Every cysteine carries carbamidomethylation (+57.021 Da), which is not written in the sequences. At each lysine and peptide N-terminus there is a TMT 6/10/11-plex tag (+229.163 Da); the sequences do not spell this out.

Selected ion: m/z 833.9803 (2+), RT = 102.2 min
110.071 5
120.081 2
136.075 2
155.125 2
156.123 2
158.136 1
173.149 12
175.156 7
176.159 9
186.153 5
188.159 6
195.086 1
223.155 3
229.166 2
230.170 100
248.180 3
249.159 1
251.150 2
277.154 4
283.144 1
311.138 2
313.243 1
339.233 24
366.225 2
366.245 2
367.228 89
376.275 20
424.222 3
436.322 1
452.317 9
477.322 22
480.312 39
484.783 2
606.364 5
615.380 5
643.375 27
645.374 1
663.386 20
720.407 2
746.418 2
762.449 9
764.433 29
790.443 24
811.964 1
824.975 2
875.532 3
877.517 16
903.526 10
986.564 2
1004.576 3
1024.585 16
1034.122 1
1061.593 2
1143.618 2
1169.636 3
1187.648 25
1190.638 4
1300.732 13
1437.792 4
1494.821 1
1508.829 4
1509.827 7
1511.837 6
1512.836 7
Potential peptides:
- HIYFITGETK - 0.99
PTMs: only the fixed ones
Chemical formula: C73[13C]8H125N15[15N]2O20
Calculated monoisotopic mass: 1665.9496 Da
Error: -2.1 ppm
Explained intensity: 84%
Bond coverage: 9 of 9
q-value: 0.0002
Source protein: Heat shock protein HSP 90-alpha (Hsp90aa1, P07901)
Location: 491-500
Measured neutral mass: 1665.946 Da
Order not shown by the fragments: none
Peak annotations:
imm H: 110.071
imm F: 120.081
imm Y: 136.075
whole tag: 230.170
internal IY-CO: 249.159
internal IY: 277.154
internal YF-CO: 283.144
internal YF: 311.138
a(1)+: 339.233
b(1)+: 367.228
y(1)+: 376.275
internal IYF: 424.222
a(2)+: 452.317
y(2)+: 477.322
b(2)+: 480.312
y(3)+: 606.364
a(3)+: 615.380
b(3)+: 643.375
y(4)-H2O+: 645.374
y(4)+: 663.386
y(5)-H2O+: 746.418
a(4)+: 762.449
y(5)+: 764.433
b(4)+: 790.443
parent-H2O++: 824.975
a(5)+: 875.532
y(6)+: 877.517
b(5)+: 903.526
b(6)-H2O+: 986.564
b(6)+: 1004.576
y(7)+: 1024.585
b(7)+: 1061.593
y(8)-H2O+: 1169.636
y(8)+: 1187.648
b(8)+: 1190.638
y(9)+: 1300.732

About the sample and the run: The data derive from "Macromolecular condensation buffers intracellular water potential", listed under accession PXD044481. Species: Mus musculus. For digestion, trypsin was used. Instrument: Q Exactive; fragmentation: HCD.